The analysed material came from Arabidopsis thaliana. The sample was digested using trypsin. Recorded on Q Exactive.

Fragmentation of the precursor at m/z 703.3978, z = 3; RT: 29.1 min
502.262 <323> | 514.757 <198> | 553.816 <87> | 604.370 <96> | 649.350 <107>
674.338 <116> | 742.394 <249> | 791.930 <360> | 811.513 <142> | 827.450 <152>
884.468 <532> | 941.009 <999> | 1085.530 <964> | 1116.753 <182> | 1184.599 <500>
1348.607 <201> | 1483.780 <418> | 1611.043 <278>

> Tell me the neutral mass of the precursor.
By the relation M = (m/z − 1.00728) × 3, M is 2107.172 Da.

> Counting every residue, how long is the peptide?
Its length is 20 residues.

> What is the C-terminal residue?
R (arginine).

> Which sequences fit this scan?
KVINAVSVIVGPKEGDTPER
Posterior probability: 99%

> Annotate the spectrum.
502.262: y4, 514.757: y9 2+, 649.350: y12 2+, 742.394: y14 2+, 791.930: y15 2+, 811.513: b8, 827.450: y16 2+, 884.468: y17 2+, 941.009: y18 2+, 1085.530: y10, 1184.599: y11, 1483.780: y14